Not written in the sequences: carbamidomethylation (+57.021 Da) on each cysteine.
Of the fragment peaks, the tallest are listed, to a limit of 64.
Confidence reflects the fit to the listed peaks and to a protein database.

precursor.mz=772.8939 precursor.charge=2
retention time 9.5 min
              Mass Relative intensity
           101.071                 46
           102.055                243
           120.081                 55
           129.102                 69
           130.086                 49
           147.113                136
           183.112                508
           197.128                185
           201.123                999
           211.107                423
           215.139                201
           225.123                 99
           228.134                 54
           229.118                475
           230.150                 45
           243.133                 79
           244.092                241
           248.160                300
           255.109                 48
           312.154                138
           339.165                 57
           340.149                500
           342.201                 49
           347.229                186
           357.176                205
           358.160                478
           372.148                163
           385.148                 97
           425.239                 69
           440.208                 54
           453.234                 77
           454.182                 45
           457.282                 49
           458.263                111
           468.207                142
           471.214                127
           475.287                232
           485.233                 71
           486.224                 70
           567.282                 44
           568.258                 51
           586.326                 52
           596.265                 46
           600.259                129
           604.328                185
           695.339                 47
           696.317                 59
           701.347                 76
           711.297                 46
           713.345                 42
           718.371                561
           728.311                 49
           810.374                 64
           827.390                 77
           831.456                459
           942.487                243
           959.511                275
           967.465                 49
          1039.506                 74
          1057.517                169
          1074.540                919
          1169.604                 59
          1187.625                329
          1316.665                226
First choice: EVEIDQLNEQVTK (near certain, 99%)
Formula: C65H109N17O26
Monoisotopic mass: 1543.7730 Da
Precursor error: +0.2 ppm
Order taken from the database: E1-V2
Marked peaks:
- 147.113: y1 +K
- 248.160: y2 +T
- 347.229: y3 +V
- 475.287: y4 +Q
- 604.328: y5 +E
- 718.371: y6 +N
- 831.456: y7 +L
- 959.511: y8 +Q
- 1074.540: y9 +D
- 1187.625: y10 +I
- 1316.665: y11 +E
- 229.118: b2 +EV
- 358.160: b3 +E
- 129.102: y1-H2O
- 130.086: y1-NH3
- 230.150: y2-H2O
- 458.263: y4-NH3
- 701.347: y6-NH3
- 942.487: y8-NH3
- 1057.517: y9-NH3
- 1169.604: y10-H2O
- 211.107: b2-H2O
- 340.149: b3-H2O
- 453.234: b4-H2O
- 568.258: b5-H2O
- 696.317: b6-H2O
- 102.055: a1
- 201.123: a2
- 215.139: int. EI-CO
- 225.123: int. EI-H2O
- 228.134: int. LN
- 243.133: int. EI
- 244.092: int. DQ
- 342.201: int. VEI
- 357.176: int. IDQ
- 372.148: int. NEQ
- 485.233: int. QLNE
- 101.071: Q immonium

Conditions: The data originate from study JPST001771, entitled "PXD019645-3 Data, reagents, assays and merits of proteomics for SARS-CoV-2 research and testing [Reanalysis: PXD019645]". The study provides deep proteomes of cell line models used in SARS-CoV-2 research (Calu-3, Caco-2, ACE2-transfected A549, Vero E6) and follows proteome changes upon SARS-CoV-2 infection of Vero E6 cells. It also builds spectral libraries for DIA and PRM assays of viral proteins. Sample details: material: cells. Protease used: trypsin. The mass spectrometer used for acquisition was Orbitrap Fusion Lumos.